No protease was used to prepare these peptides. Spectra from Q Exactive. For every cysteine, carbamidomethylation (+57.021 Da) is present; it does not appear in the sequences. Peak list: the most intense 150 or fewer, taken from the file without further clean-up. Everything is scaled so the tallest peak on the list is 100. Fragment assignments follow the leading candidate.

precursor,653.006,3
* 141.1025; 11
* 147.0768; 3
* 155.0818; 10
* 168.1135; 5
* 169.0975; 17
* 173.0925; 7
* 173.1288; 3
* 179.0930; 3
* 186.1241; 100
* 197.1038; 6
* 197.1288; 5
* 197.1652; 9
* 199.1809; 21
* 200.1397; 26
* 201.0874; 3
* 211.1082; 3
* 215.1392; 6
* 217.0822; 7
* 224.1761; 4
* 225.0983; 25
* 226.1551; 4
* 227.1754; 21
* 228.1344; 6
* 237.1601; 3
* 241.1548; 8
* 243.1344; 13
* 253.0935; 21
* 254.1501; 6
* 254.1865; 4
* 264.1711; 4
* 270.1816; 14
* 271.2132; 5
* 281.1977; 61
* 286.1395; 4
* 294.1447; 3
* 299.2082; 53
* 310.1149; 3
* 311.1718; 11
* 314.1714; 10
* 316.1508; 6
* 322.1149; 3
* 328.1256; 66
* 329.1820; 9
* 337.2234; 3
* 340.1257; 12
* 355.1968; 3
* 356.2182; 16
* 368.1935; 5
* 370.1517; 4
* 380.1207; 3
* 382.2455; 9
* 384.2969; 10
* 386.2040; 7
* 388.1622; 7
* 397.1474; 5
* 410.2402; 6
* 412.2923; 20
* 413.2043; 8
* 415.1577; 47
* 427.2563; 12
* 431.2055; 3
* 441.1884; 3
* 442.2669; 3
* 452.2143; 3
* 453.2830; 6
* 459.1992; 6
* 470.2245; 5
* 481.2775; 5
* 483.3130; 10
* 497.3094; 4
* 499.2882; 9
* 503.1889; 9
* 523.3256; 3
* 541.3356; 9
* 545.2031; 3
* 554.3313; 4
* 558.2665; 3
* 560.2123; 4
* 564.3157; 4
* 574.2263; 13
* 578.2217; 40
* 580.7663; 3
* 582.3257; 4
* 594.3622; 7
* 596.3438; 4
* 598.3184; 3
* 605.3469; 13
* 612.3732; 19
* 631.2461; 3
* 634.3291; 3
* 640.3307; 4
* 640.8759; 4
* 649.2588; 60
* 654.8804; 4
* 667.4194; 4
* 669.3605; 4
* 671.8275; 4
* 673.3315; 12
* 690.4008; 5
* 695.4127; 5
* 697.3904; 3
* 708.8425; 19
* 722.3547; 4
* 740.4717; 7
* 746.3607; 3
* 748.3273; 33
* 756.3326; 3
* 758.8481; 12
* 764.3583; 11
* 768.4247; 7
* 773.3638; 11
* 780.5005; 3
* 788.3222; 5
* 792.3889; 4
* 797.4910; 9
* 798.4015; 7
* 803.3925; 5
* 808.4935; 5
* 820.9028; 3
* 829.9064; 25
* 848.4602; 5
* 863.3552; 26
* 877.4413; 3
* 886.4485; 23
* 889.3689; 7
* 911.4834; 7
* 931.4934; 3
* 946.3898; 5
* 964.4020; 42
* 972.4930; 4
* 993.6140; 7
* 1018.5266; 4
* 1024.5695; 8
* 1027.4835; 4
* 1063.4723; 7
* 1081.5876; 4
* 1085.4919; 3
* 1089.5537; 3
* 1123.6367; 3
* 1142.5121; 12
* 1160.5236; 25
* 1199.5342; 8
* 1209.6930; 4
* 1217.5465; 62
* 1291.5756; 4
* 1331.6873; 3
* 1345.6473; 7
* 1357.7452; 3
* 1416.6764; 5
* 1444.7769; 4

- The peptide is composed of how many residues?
  It has 19 residues.

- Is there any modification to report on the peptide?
  No reportable modification.

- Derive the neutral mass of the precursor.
  That works out to 1955.996 Da: (m/z − 1.00728) × 3.

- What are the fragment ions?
  141.1025 -> b3-H2O++, 155.0818 -> int(GP), 168.1135 -> b2-H2O, 169.0975 -> b2-NH3, 173.0925 -> int(EA-CO), 186.1241 -> b2, 197.1038 -> int(SH-CO), 197.1288 -> int(PV), 199.1809 -> int(LL-CO), 200.1397 -> int(AK), 201.0874 -> int(EA), 215.1392 -> int(LE-CO), 217.0822 -> int(TD), 225.0983 -> int(SH), 227.1754 -> int(LL), 243.1344 -> int(LE), 253.0935 -> int(HD), 254.1501 -> int(GPV), 271.2132 -> a3, 281.1977 -> b3-H2O, 286.1395 -> int(DVA), 299.2082 -> b3, 310.1149 -> y3-H2O, 311.1718 -> int(EAK-H2O), 314.1714 -> int(LEA), 316.1508 -> int(VTD), 322.1149 -> int(SHD-H2O), 328.1256 -> y3, 329.1820 -> int(EAK), 340.1257 -> int(SHD), 355.1968 -> int(GPVT), 356.2182 -> int(LLE), 370.1517 -> int(YSH-H2O), 382.2455 -> int(KGPV), 384.2969 -> a4, 386.2040 -> int(EAKG), 388.1622 -> int(YSH), 397.1474 -> y4-H2O, 412.2923 -> b4, 413.2043 -> int(PVTD), 415.1577 -> y4, 427.2563 -> int(LLEA), 442.2669 -> int(LEAK), 459.1992 -> int(AYSH), 497.3094 -> b10++, 503.1889 -> int(YSHD), 523.3256 -> b5-H2O, 541.3356 -> b5, 560.2123 -> y5-H2O, 578.2217 -> y5, 580.7663 -> y11++, 594.3622 -> b6-H2O, 596.3438 -> b12-H2O++, 605.3469 -> b12++, 612.3732 -> b6, 631.2461 -> y6-H2O, 649.2588 -> y6, 654.8804 -> b13++, 690.4008 -> b14++, 708.8425 -> y14++, 740.4717 -> b7, 748.3273 -> y7, 764.3583 -> y15-H2O++, 773.3638 -> y15++, 797.4910 -> b8, 820.9028 -> y16-H2O++, 829.9064 -> y16++, 863.3552 -> y8, 877.4413 -> y17-H2O++, 886.4485 -> y17++, 946.3898 -> y9-H2O, 964.4020 -> y9, 993.6140 -> b10, 1063.4723 -> y10, 1142.5121 -> y11-H2O, 1160.5236 -> y11, 1199.5342 -> y12-H2O, 1209.6930 -> b12, 1217.5465 -> y12, 1345.6473 -> y13, 1416.6764 -> y14

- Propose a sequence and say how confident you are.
  GKLLEAKGPVTDVAYSHDG
Probability: 99%

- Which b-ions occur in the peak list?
  b2, b3, b4, b5, b6, b7, b8, b10, b12, b13 and b14.

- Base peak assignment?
  m/z 186.1241 is b2: the first 2 residues (GK), charge 1+.

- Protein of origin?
  WD repeat-containing protein 1 (Wdr1, O88342, Mus musculus), residues 483 to 501.